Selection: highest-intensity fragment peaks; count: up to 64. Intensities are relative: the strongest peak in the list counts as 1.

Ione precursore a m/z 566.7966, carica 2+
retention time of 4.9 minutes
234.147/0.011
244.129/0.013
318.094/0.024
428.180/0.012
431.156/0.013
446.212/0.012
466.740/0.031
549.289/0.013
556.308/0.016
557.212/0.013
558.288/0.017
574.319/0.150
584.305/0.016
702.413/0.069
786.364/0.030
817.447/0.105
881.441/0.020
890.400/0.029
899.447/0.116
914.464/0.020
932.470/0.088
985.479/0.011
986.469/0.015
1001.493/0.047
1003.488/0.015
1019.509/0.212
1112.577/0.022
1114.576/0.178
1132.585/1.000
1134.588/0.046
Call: LSDDKPKDSK (99%)
Precursor mass error: +1.3 ppm; Protein match: Peptidyl-prolyl cis-trans isomerase FKBP3 (Fkbp3, Q62446); Residues: 90-99; Measured neutral mass: 1131.579 Da
Peak labels:
m/z 234.147: y_2
m/z 318.094: internal-SDD
m/z 466.740: y_8++
m/z 556.308: y_5-H2O
m/z 558.288: precursor-NH3++
m/z 574.319: y_5
m/z 702.413: y_6
m/z 817.447: y_7
m/z 881.441: b_8-H2O
m/z 899.447: b_8
m/z 914.464: y_8-H2O
m/z 932.470: y_8
m/z 986.469: b_9
m/z 1001.493: y_9-H2O
m/z 1019.509: y_9
m/z 1132.585: precursor

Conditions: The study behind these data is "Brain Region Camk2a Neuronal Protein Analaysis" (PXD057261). Sample origin: Mus musculus. Recorded for this sample: extract: BONCAT-labelled protein enrichment (DBCO beads). Proteolytic enzyme: trypsin. Measurements were performed with timsTOF Pro as the instrument.